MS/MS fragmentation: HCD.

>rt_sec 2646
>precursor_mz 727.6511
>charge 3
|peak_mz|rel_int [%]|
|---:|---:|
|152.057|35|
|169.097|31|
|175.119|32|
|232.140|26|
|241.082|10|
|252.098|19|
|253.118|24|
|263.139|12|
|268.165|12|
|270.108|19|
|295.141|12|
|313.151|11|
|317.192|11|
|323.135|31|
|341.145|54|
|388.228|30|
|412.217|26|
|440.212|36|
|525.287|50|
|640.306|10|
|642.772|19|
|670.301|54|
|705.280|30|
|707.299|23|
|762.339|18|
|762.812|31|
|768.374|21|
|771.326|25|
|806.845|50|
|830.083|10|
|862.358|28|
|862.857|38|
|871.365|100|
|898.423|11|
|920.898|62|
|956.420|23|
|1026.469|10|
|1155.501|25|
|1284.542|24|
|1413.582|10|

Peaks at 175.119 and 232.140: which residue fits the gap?
Gap: 57.021 | Match: glycine (G) | Residue mass: 57.021

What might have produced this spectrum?
N[Deamidated]GPAVEAQEEEEEQDHGVGR
Conf.: 0.99

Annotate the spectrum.
169.097: int(PA)
175.119: y1
232.140: y2
252.098: b3-H2O
268.165: int(PAV)
270.108: b3
313.151: a4
323.135: b4-H2O
341.145: b4
388.228: y4
412.217: a5
440.212: b5
525.287: y5
642.772: y11(2+)
670.301: y18(3+)
707.299: y12(2+)
762.812: y13-NH3(2+)
768.374: y7
771.326: y13(2+)
806.845: y14(2+)
862.358: y15-H2O(2+)
862.857: y15-NH3(2+)
871.365: y15(2+)
920.898: y16(2+)
956.420: y17(2+)
1026.469: y9
1284.542: b12
1413.582: b13